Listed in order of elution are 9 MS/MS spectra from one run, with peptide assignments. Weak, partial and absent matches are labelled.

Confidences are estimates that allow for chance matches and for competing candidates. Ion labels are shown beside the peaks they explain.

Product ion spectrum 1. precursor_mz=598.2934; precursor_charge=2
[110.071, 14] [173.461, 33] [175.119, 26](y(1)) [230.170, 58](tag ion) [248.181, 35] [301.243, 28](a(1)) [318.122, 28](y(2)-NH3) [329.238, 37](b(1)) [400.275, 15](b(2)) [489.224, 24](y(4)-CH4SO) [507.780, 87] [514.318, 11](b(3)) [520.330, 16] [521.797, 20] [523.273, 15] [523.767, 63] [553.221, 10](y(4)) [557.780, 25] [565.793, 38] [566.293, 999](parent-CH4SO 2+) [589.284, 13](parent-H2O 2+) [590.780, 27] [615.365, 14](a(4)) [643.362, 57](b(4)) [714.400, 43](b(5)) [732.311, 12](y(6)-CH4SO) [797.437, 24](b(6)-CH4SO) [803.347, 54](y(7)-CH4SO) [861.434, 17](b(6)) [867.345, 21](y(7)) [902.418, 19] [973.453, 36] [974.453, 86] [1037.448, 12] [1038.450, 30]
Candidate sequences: {"[TMT6plex]-VANEAM[Oxidation]C[Carbamidomethyl]R": "probable"}
Modifications: a TMT 6/10/11-plex tag on the N-terminus, oxidation on M6 and carbamidomethylation on C7; Protein: 5-oxoprolinase (OPLAH, O14841)

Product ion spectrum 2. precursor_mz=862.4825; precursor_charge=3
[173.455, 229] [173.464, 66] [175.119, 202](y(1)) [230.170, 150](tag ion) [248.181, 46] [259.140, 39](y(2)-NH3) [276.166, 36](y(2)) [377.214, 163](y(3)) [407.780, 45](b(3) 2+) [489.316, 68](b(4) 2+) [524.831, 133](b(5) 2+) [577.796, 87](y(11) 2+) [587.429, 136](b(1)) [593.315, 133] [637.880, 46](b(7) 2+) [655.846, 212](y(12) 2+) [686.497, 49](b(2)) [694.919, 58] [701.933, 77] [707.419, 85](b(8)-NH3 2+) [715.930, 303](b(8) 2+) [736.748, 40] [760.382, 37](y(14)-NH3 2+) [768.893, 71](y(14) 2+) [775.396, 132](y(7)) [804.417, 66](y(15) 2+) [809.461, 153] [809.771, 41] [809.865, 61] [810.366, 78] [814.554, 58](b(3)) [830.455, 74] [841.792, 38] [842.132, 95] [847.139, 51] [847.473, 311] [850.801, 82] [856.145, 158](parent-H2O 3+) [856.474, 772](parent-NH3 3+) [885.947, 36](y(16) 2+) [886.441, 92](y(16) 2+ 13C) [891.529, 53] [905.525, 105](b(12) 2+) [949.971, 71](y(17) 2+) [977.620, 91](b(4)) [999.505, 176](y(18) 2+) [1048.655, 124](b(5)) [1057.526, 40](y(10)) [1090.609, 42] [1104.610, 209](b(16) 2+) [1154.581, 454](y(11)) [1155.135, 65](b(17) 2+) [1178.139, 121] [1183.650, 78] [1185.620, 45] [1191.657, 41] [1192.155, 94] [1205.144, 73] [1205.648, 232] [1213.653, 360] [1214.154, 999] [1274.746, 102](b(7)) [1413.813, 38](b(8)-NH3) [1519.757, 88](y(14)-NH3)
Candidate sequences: {"[TMT6plex]-K[TMT6plex]VQYAPERPGPQPTAETTR at M+1": "secure"}
Modifications: a TMT 6/10/11-plex tag on the N-terminus and a TMT 6/10/11-plex tag on K1; Protein: Beta-arrestin-1 (ARRB1, P49407)

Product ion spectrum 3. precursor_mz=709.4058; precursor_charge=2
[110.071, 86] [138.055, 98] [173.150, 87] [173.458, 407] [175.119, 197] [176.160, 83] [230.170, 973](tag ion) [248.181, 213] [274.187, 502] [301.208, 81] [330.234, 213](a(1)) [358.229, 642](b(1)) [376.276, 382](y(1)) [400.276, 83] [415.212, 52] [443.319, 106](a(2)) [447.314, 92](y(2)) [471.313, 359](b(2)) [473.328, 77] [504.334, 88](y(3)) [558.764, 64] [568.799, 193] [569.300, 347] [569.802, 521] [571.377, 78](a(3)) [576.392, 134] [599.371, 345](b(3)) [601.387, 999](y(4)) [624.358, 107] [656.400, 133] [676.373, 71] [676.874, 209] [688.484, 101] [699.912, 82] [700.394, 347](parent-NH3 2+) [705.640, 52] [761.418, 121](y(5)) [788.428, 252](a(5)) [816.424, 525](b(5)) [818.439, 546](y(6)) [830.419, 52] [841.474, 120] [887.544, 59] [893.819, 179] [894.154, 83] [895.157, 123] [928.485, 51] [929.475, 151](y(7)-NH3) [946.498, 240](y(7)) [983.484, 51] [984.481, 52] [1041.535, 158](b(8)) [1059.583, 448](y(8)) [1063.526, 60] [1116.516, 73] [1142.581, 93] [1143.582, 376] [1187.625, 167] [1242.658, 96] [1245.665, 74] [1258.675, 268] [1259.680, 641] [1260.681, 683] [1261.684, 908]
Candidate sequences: {"[TMT6plex]-QLQGC[Carbamidomethyl]PGAK[TMT6plex] at M+1": "secure"}
Modifications: a TMT 6/10/11-plex tag on the N-terminus, carbamidomethylation on C5 and a TMT 6/10/11-plex tag on K9; Protein: SPARC-related modular calcium-binding protein 2 (SMOC2, Q9H3U7)

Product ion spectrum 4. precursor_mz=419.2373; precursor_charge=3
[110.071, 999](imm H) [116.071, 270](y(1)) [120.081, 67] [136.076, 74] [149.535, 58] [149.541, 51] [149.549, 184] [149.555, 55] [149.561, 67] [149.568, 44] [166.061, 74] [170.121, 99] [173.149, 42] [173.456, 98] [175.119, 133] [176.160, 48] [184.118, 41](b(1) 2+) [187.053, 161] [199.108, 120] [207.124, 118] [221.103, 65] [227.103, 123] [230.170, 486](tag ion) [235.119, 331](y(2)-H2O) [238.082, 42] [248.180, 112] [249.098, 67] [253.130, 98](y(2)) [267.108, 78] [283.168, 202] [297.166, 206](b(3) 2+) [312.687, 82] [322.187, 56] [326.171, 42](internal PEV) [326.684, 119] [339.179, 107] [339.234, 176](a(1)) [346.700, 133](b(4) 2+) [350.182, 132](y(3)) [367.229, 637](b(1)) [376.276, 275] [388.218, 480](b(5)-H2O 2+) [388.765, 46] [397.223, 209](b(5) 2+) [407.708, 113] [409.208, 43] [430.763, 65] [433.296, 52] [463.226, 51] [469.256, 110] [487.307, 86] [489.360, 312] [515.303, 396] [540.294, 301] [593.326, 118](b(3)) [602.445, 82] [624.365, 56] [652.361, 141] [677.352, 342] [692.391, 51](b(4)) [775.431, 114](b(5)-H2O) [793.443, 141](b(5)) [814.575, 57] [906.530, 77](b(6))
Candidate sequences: {"[TMT6plex]-HPEVTLPHP": "secure"}
Modifications: a TMT 6/10/11-plex tag on the N-terminus

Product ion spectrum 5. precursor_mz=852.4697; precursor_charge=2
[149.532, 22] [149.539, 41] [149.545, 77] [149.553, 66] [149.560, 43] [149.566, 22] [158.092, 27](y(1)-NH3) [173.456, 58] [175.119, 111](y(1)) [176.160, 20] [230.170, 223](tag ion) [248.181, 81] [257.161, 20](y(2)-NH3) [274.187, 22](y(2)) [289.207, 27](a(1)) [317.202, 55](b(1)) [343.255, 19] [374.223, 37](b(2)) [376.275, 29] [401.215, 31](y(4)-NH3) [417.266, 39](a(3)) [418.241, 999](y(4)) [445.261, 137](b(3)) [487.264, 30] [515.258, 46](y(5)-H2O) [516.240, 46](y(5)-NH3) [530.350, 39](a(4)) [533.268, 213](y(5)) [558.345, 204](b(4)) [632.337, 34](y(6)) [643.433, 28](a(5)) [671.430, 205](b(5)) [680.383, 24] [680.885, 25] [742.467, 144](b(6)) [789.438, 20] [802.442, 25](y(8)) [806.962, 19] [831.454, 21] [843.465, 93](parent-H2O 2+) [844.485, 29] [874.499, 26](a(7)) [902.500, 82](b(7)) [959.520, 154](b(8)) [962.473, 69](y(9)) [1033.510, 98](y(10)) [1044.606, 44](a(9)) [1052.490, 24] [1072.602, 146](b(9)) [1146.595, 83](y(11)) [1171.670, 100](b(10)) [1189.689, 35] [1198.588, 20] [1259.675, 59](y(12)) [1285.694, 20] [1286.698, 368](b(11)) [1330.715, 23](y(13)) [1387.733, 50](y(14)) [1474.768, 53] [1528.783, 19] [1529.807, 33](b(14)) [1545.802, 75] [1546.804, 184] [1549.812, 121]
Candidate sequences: {"[TMT6plex]-SGALLAC[Carbamidomethyl]GIVN[Deamidated]SGVR": "secure"}
Modifications: a TMT 6/10/11-plex tag on the N-terminus, carbamidomethylation on C7 and deamidation on N11; Protein: 26S proteasome non-ATPase regulatory subunit 2 (PSMD2, Q13200)

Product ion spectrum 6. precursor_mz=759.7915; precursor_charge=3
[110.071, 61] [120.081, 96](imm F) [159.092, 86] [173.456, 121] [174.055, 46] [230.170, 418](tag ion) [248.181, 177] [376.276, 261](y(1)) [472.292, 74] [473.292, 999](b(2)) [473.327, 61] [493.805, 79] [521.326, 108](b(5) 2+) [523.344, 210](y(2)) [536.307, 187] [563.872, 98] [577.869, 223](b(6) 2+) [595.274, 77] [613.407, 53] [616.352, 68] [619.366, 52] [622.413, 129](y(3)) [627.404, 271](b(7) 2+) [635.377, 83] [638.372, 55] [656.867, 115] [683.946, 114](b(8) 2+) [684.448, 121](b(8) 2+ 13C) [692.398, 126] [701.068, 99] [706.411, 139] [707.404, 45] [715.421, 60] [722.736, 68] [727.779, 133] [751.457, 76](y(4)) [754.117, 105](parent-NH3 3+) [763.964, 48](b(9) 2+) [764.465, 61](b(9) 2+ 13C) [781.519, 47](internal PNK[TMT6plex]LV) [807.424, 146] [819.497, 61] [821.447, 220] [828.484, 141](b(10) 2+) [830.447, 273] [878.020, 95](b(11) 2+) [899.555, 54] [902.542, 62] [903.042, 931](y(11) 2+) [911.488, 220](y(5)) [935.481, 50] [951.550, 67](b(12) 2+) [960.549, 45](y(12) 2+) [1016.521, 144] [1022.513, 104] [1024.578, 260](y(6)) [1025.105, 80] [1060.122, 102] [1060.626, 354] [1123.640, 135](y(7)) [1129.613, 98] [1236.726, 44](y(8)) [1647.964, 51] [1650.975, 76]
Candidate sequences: {"K[TMT6plex]DPNK[TMT6plex]LVLC[Carbamidomethyl]EVFK[TMT6plex]": "probable", "[TMT6plex]-KDPNK[TMT6plex]LVLC[Carbamidomethyl]EVFK[TMT6plex]": "outside chance"}
Too few site-determining ions to place the modification firmly.
Modifications: a TMT 6/10/11-plex tag on K1, a TMT 6/10/11-plex tag on K5, carbamidomethylation on C9 and a TMT 6/10/11-plex tag on K13; Protein: Glutamine synthetase (GLUL, P15104)

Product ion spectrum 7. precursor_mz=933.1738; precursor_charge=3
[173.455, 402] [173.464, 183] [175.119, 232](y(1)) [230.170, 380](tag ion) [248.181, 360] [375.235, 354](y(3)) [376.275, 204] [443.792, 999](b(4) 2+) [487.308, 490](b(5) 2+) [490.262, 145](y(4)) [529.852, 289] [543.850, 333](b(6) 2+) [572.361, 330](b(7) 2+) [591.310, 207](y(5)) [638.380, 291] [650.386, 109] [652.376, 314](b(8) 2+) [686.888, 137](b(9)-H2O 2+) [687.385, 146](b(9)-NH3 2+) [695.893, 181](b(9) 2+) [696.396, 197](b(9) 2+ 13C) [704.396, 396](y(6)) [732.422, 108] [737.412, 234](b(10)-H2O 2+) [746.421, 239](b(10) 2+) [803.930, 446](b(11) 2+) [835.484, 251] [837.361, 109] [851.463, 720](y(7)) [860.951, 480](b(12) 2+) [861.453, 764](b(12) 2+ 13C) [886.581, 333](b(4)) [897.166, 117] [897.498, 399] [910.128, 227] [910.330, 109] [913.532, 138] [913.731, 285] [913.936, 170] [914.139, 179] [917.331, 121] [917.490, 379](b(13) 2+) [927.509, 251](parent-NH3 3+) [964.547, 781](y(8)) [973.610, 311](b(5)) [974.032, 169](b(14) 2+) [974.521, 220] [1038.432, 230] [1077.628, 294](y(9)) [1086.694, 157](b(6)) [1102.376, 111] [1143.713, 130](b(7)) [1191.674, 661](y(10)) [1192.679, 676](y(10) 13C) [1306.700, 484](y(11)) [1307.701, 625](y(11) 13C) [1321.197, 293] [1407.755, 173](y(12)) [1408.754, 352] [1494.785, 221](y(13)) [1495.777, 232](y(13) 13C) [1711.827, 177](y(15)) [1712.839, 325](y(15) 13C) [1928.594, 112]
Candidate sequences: {"[TMT6plex]-K[TMT6plex]IADSIGC[Carbamidomethyl]STN[Deamidated]NILFLTDVTR": "secure"}
Modifications: a TMT 6/10/11-plex tag on the N-terminus, a TMT 6/10/11-plex tag on K1, carbamidomethylation on C8 and deamidation on N11; Protein: Enolase-phosphatase E1 (ENOPH1, Q9UHY7)

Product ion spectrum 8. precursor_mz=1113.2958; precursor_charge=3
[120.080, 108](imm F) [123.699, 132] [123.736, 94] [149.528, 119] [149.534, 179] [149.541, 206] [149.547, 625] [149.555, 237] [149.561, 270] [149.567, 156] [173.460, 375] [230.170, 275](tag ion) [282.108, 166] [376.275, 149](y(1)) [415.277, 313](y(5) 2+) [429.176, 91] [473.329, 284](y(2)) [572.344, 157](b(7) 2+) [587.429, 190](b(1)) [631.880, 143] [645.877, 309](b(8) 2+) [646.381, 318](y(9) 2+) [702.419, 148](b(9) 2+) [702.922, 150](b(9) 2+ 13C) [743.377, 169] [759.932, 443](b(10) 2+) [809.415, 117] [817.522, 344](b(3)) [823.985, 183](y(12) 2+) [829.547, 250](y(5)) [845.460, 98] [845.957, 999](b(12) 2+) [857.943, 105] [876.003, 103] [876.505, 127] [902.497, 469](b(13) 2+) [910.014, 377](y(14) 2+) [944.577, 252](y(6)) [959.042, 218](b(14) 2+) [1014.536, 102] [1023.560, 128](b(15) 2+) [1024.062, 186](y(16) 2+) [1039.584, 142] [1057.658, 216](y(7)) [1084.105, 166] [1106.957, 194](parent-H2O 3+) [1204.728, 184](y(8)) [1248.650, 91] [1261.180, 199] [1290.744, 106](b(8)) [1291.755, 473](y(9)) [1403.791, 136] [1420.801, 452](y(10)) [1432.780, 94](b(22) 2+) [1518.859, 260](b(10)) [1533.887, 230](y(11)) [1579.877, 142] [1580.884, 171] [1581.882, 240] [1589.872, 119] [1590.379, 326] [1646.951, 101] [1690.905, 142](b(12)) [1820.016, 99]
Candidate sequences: {"[TMT6plex]-K[TMT6plex]TEPATGFIDGDLIESFLDISRPK[TMT6plex] at M+1": "secure"}
Modifications: a TMT 6/10/11-plex tag on the N-terminus, a TMT 6/10/11-plex tag on K1 and a TMT 6/10/11-plex tag on K24; Protein: DNA damage-binding protein 1 (DDB1, Q16531)

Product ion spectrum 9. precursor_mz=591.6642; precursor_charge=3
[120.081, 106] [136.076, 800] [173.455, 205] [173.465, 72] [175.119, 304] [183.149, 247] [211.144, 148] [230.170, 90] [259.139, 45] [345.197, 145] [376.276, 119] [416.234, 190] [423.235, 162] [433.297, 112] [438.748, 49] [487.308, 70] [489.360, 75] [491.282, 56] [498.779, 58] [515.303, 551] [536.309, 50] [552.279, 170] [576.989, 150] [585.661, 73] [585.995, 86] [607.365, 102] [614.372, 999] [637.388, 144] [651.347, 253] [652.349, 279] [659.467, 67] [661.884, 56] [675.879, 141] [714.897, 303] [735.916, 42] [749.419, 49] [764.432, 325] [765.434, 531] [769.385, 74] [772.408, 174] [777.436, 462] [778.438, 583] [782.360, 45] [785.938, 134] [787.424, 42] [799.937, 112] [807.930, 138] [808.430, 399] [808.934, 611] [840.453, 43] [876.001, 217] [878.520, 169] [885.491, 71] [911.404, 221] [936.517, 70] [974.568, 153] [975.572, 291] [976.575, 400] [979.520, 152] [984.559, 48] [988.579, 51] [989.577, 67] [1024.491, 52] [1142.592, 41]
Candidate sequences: unassigned

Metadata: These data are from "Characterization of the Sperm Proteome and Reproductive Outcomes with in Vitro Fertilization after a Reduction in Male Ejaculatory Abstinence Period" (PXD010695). Sample origin: Homo sapiens. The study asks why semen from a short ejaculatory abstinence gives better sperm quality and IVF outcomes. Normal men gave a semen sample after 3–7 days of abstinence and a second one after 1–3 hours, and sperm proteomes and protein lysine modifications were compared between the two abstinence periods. Sample conditions: material: sperm from semen; clinical group: normal. Digestion: trypsin. These are HCD spectra acquired on Orbitrap Fusion.